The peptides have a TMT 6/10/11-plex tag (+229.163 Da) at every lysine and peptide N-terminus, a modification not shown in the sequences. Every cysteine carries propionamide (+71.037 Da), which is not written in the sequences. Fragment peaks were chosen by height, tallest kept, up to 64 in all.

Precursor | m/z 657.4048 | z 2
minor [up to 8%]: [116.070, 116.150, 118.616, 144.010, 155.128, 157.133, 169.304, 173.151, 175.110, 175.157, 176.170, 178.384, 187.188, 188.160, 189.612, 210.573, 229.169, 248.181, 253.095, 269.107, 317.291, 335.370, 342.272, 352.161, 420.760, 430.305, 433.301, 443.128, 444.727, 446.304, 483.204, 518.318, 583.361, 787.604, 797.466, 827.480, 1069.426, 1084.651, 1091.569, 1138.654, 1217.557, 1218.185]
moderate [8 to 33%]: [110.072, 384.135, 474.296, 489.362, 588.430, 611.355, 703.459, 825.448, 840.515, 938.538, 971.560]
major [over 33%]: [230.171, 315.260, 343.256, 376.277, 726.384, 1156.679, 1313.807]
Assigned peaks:
110.072 H immonium
230.171 whole tag
253.095 internal HD
269.107 internal MH
315.260 a1
343.256 b1
352.161 internal HDV
376.277 y1
384.135 internal MHD
420.760 y5²⁺
446.304 a2
474.296 b2
483.204 internal MHDV
489.362 y2
583.361 a3
588.430 y3
611.355 b3
703.459 y4
726.384 b4
825.448 b5
840.515 y5
938.538 b6
971.560 y6
1313.807 p
Assignment: IMHDVIK
Probability correct: 99%
Share of listed intensity explained: 75%; Bond coverage: 6 of 6; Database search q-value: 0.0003; Protein: Syntaxin-binding protein 1 (Stxbp1, O08599); Position in protein: 14-20; Species: Mus musculus

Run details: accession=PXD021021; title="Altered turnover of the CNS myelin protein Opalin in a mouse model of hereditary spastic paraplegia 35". The specimen is from Mus musculus. Protease for the digest: trypsin. Data acquired on LTQ Orbitrap Velos. The software merged each recognised isotope cluster into one peak at charge 1.